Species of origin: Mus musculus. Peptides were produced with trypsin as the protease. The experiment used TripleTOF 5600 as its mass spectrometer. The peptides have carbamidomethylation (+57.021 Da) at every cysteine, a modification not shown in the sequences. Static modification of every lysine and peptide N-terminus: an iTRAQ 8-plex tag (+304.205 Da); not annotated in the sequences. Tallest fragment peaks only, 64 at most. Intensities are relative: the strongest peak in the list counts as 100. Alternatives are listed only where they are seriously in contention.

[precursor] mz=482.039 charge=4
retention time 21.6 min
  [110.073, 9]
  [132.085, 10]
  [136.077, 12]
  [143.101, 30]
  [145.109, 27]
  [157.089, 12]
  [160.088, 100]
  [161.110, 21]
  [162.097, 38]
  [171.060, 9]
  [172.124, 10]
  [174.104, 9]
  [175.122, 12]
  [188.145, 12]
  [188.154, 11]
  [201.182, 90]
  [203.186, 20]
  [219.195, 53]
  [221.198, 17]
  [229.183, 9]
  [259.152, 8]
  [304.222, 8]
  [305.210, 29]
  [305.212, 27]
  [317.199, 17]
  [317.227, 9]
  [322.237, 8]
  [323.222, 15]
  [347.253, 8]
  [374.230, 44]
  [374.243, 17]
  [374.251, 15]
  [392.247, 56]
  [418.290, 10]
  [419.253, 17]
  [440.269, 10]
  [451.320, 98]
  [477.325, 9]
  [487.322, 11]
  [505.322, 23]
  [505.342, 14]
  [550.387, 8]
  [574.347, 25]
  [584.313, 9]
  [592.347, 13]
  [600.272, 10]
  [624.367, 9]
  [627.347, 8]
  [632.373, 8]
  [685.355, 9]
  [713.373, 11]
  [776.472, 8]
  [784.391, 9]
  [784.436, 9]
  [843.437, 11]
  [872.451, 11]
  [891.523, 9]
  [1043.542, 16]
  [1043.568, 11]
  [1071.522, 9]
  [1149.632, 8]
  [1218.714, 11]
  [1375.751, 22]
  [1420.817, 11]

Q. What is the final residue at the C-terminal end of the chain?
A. K = lysine.

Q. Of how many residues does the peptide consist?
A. A total of 13 residues.

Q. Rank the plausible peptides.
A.
- SLSAIDRAGAEVK, probability 0.98

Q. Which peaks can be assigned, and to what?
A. 451.320 y1; 392.247 b1; 305.212 intact tag; 574.347 b3-H2O; 505.322 b2; 1375.751 b11; 487.322 b2-H2O; 1420.817 y11; 891.523 b6; 477.325 a2; 1149.632 y8; 550.387 y2; 776.472 b5

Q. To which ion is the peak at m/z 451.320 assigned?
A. The peak at m/z 451.320 belongs to y1, i.e. the last residue (K), charge 1+.

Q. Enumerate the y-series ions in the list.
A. y1, y2, y8 and y11.

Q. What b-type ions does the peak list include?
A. b1, b2, b5, b6 and b11.